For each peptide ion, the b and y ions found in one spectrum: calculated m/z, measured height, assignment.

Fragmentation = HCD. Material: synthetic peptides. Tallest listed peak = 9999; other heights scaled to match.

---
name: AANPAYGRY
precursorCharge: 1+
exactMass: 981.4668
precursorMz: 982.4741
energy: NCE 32
mass_to_charge: [257.124, 354.177, 425.214, 726.357, 801.400]
i: [8105, 5576, 9408, 9999, 8598]
ann: ["b3", "b4", "b5", "y6", "b8"]

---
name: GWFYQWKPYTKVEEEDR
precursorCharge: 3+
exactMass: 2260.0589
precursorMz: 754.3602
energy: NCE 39
mass_to_charge: [175.119, 244.108, 290.146, 391.176, 419.188, 548.231, 633.304, 677.274, 697.352, 776.342, 904.437, 1005.485, 1168.548, 1265.601, 1579.775]
i: [9647, 9999, 2370, 1743, 1152, 1852, 969, 3676, 796, 5009, 2397, 2021, 1180, 9628, 896]
ann: ["y1", "b2", "y2", "b3", "y3", "y4", "y10^2+", "y5", "y11^2+", "y6", "y7", "y8", "y9", "y10", "y12"]

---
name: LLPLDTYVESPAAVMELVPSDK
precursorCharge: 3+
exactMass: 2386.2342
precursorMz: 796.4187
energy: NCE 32
mass_to_charge: [147.113, 227.175, 262.140, 349.172, 446.225, 459.734, 545.293, 628.831, 658.377, 672.347, 787.420, 918.458, 918.460, 1017.529, 1044.561, 1088.566, 1159.603, 1256.656, 1343.688, 1370.720]
i: [972, 967, 655, 761, 9999, 197, 2051, 188, 1202, 212, 2114, 2529, 2529, 796, 137, 635, 153, 236, 180, 345]
ann: ["y1", "b2", "y2", "y3", "y4", "y8^2+", "y5", "y12^2+", "y6", "y13^2+", "y7", "y17^2+", "y8", "y9", "b9", "y10", "y11", "y12", "y13", "b13"]

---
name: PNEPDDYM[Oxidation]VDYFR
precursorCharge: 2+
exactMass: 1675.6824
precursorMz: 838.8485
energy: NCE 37
mass_to_charge: [175.119, 212.103, 322.187, 341.146, 485.251, 553.225, 600.278, 668.252, 668.779, 699.346, 831.316, 846.381, 1009.445, 1124.472, 1239.499, 1336.551, 1465.594, 1579.637]
i: [1737, 9999, 754, 3552, 5844, 180, 1714, 216, 498, 1548, 52, 601, 759, 561, 403, 1080, 166, 60]
ann: ["y1", "b2", "y2", "b3", "y3", "b5", "y4", "b6", "y10^2+", "y5", "b7", "y6", "y7", "y8", "y9", "y10", "y11", "y12"]

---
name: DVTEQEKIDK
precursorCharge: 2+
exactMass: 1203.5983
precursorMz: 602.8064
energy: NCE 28
mass_to_charge: [147.113, 215.103, 262.140, 316.150, 375.224, 380.714, 495.759, 503.319, 545.293, 573.251, 632.361, 702.294, 760.420, 830.389, 889.463, 943.473, 990.510, 1058.500]
i: [1337, 3816, 1965, 1288, 875, 235, 9999, 1273, 1732, 352, 1506, 546, 2778, 318, 3393, 1142, 9345, 1660]
ann: ["y1", "b2", "y2", "b3", "y3", "y6^2+", "y8^2+", "y4", "y9^2+", "b5", "y5", "b6", "y6", "b7", "y7", "b8", "y8", "b9"]

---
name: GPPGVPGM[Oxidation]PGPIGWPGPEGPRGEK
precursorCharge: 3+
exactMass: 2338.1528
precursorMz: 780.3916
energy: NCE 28
mass_to_charge: [147.113, 155.081, 309.156, 408.224, 435.227, 463.738, 505.277, 512.265, 605.304, 633.815, 643.352, 709.334, 738.883, 767.394, 815.920, 863.408, 869.448, 926.469, 966.475, 1016.009, 1023.522, 1073.545, 1130.566, 1266.623, 1316.646]
i: [495, 1919, 1321, 9350, 1382, 486, 373, 8495, 649, 666, 711, 1452, 585, 523, 2729, 790, 880, 1892, 9999, 727, 7470, 3911, 1618, 904, 1465]
ann: ["y1", "b2", "b4", "b5", "y8^2+", "y9^2+", "b6", "y10^2+", "y11^2+", "y12^2+", "y6", "b8", "y14^2+", "y15^2+", "y16^2+", "b10", "y8", "y9", "y19^2+", "y20^2+", "y10", "b12", "b13", "y12", "b14"]

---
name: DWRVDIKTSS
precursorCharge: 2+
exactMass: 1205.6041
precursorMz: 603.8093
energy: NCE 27
mass_to_charge: [106.050, 193.082, 294.130, 302.114, 422.225, 453.256, 457.248, 458.215, 507.772, 535.309, 546.296, 551.288, 557.283, 650.336, 672.310, 749.404, 785.394, 905.505, 913.489, 1014.537]
i: [129, 871, 1521, 133, 923, 63, 483, 293, 4248, 1701, 9999, 2507, 784, 170, 3305, 198, 2524, 129, 3767, 215]
ann: ["y1", "y2", "y3", "b2", "y4", "y8^2+", "b7^2+", "b3", "b8^2+", "y5", "y9^2+", "b9^2+", "b4", "y6", "b5", "y7", "b6", "y8", "b7", "b8"]

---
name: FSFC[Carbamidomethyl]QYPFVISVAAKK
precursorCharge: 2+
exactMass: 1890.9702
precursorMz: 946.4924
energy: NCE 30
mass_to_charge: [147.113, 235.108, 417.282, 516.350, 603.382, 716.466, 755.908, 815.535, 829.442, 833.329, 1059.656, 1222.719, 1350.778, 1510.809]
i: [264, 403, 531, 242, 1053, 481, 433, 326, 1299, 469, 9999, 2961, 1304, 793]
ann: ["y1", "b2", "y4", "y5", "y6", "y7", "y13^2+", "y8", "y14^2+", "b6", "y10", "y11", "y12", "y13"]

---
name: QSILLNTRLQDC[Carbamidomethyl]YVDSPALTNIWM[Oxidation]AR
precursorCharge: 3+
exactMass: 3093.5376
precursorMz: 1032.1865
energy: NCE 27
mass_to_charge: [175.119, 216.098, 329.182, 442.266, 454.226, 579.271, 594.813, 721.875, 803.406, 806.398, 907.445, 953.970, 1020.530, 1188.619, 1213.583, 1270.605, 1275.651, 1327.147, 1383.689, 1390.678, 1489.747, 1819.901]
i: [4816, 4155, 4829, 1755, 1803, 5317, 6616, 1981, 1920, 3942, 8656, 2352, 7284, 9999, 2348, 3950, 5136, 2763, 4675, 9228, 3178, 2398]
ann: ["y1", "b2", "b3", "b4", "y7^2+", "y4", "y10^2+", "b12^2+", "b13^2+", "y6", "y7", "b16^2+", "y8", "y10", "y20^2+", "y21^2+", "y11", "y22^2+", "y23^2+", "y12", "y13", "b15"]

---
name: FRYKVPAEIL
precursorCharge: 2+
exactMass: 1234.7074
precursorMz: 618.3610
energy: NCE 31
mass_to_charge: [132.102, 245.186, 304.177, 396.232, 431.750, 467.240, 496.272, 542.318, 552.814, 595.335, 694.404, 862.493, 991.536, 1104.620]
i: [890, 2248, 492, 377, 1961, 348, 9999, 1402, 6015, 1966, 5981, 1638, 6703, 483]
ann: ["y1", "y2", "b2", "b6^2+", "b7^2+", "b3", "b8^2+", "y5", "b9^2+", "b4", "b5", "b7", "b8", "b9"]

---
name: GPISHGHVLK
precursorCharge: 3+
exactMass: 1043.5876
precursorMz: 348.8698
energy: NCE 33
mass_to_charge: [147.113, 155.081, 248.666, 260.197, 268.166, 277.176, 343.672, 345.706, 359.265, 389.222, 445.764, 492.257, 496.324, 553.346, 686.337, 690.405, 777.437]
i: [9999, 6137, 446, 3750, 368, 289, 290, 4204, 1457, 4316, 1071, 409, 967, 4746, 608, 1177, 1824]
ann: ["y1", "b2", "y4^2+", "y2", "b3", "y5^2+", "b7^2+", "y6^2+", "y3", "y7^2+", "y8^2+", "b5", "y4", "y5", "b7", "y6", "y7"]

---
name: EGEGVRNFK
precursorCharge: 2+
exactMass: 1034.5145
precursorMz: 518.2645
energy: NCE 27
mass_to_charge: [147.113, 187.071, 294.181, 360.711, 408.224, 425.233, 445.212, 564.325, 628.305, 720.415, 742.348, 889.416]
i: [9999, 737, 655, 770, 2103, 958, 721, 1328, 4563, 2026, 906, 6835]
ann: ["y1", "b2", "y2", "y6^2+", "y3", "y7^2+", "b8^2+", "y4", "b6", "y6", "b7", "b8"]

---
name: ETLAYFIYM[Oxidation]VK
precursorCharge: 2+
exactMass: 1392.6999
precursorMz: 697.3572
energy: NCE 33
mass_to_charge: [147.113, 231.098, 246.181, 344.182, 393.217, 408.720, 415.219, 490.252, 556.280, 578.282, 669.364, 816.432, 979.496, 1050.533, 1163.617]
i: [1128, 4414, 1290, 3347, 3589, 124, 1987, 360, 7582, 470, 6225, 9999, 7885, 4660, 1417]
ann: ["y1", "b2", "y2", "b3", "y3", "y6^2+", "b4", "y7^2+", "y4", "b5", "y5", "y6", "y7", "y8", "y9"]

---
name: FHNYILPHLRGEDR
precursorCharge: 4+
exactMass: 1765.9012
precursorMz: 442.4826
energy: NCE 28
mass_to_charge: [175.119, 285.135, 290.146, 294.823, 316.659, 327.174, 364.868, 373.201, 399.178, 441.731, 476.210, 490.257, 494.932, 540.618, 546.799, 562.241, 603.341, 675.325, 684.873, 741.894, 788.409]
i: [751, 810, 506, 114, 59, 1288, 141, 343, 451, 1405, 163, 9999, 76, 306, 1981, 1861, 691, 1516, 144, 102, 128]
ann: ["y1", "b2", "y2", "y7^3+", "y5^2+", "y8^3+", "y9^3+", "y6^2+", "b3", "y7^2+", "y4", "y8^2+", "y12^3+", "y13^3+", "y9^2+", "b4", "y10^2+", "b5", "y11^2+", "y12^2+", "b6"]